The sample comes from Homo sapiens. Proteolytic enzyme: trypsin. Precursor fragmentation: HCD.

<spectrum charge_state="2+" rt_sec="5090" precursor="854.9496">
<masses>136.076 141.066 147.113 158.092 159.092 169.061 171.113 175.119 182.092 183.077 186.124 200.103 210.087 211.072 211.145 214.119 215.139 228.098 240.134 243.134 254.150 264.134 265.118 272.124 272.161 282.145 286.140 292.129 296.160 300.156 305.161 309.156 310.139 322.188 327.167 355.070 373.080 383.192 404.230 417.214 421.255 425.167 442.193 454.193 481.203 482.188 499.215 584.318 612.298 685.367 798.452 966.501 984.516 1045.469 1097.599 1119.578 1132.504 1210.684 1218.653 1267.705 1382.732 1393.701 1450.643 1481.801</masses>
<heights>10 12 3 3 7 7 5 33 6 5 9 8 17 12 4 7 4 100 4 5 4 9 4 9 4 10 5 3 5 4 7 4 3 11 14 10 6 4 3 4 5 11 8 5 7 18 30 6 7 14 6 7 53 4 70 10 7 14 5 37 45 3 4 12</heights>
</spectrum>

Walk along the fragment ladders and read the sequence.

The precursor at m/z 854.9496, charge 2+, has a neutral mass of 1707.885 Da.

y ions: C-terminus first, starting mass water plus a proton (19.018):
y1 175.119: +156.101 = R
y2 322.188: +147.069 = F
y3 421.255: +99.067 = V
y4 584.318: +163.063 = Y
y5 685.367: +101.049 = T
y6 798.452: +113.085 = L/I
y? 984.516: +186.064 = perhaps W, or A + D, or E + G (order unknown)
y? 1097.599: +113.083 = L/I
y? 1210.684: +113.085 = L/I
y? 1267.705: +57.021 = G
y? 1382.732: +115.027 = D
y? 1481.801: +99.069 = V
Last y -> MH+ (whole peptide): 227.09 = residues left unassigned

In the b series, reading runs from the N-terminus and begins at a proton (1.007):
b? 228.098: +227.091 = residues left unassigned
b? 327.167: +99.069 = V
b? 442.193: +115.026 = D
b? 499.215: +57.022 = G
b? 612.298: +113.083 = L/I

Together the steps give [gap 227.091]VDGLL[gap 186.064]LTYVFR, with each open stretch written as its mass. Mass does not tell L from I, so L stands for either.

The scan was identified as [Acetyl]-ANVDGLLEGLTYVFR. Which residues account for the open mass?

227.091: [Acetyl]-AN, 227.091 by calculation
186.064: EG, 186.064 by calculation
Peptide mass: 1707.883 Da (calculated).

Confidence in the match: 99%
Labelled peaks: 175.119 (y1) | 322.188 (y2) | 421.255 (y3) | 584.318 (y4) | 685.367 (y5) | 798.452 (y6) | 984.516 (y8) | 1097.599 (y9) | 1210.684 (y10) | 1267.705 (y11) | 1382.732 (y12) | 1481.801 (y13) | 228.098 (b2) | 327.167 (b3) | 442.193 (b4) | 499.215 (b5) | 612.298 (b6) | 158.092 (y1-NH3) | 305.161 (y2-NH3) | 404.230 (y3-NH3) | 966.501 (y8-H2O) | 210.087 (b2-H2O) | 211.072 (b2-NH3) | 309.156 (b3-H2O) | 310.139 (b3-NH3) | 425.167 (b4-NH3) | 481.203 (b5-H2O) | 482.188 (b5-NH3) | 200.103 (a2) | 171.113 (internal GL) | 186.124 (internal NV-CO) | 214.119 (internal NV) | 215.139 (internal LT) | 243.134 (internal LE) | 254.150 (internal GLT-H2O) | 265.118 (internal TY) | 272.124 (internal VDG) | 272.161 (internal GLT) | 282.145 (internal LEG-H2O) | 286.140 (internal DGL) | 300.156 (internal LEG) | 136.076 (imm. Y)